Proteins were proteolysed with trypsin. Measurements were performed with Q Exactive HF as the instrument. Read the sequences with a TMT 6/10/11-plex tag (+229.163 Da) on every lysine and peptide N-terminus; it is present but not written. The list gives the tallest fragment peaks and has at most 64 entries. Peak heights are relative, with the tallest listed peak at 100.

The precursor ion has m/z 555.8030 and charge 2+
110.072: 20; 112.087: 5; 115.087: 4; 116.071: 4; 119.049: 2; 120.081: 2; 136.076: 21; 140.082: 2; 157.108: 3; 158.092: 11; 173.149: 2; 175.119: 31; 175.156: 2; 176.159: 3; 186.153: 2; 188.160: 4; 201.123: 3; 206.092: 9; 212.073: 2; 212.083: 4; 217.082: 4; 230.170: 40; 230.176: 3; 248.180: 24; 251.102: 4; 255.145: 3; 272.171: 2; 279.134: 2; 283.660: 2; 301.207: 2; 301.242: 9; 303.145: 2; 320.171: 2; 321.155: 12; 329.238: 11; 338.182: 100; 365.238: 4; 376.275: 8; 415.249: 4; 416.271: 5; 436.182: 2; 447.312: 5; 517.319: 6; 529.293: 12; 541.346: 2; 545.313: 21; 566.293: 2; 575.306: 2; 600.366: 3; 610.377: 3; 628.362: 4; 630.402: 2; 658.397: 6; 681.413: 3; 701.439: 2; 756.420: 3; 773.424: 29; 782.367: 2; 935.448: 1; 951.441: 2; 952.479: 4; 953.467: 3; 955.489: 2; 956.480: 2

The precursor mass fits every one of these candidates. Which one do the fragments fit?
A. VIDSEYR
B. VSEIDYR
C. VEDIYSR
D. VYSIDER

B, namely VSEIDYR.

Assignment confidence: confident
Peak assignments:
* 112.087 = imm. R-NH3
* 136.076 = imm. Y
* 157.108 = y1-H2O
* 158.092 = y1-NH3
* 175.119 = y1
* 217.082 = int SE
* 230.170 = tag ion
* 301.242 = a1
* 320.171 = y2-H2O
* 321.155 = y2-NH3
* 329.238 = b1
* 338.182 = y2
* 416.271 = b2
* 436.182 = y3-NH3
* 517.319 = a3
* 545.313 = b3
* 566.293 = y4
* 630.402 = a4
* 658.397 = b4
* 773.424 = b5
* 782.367 = y6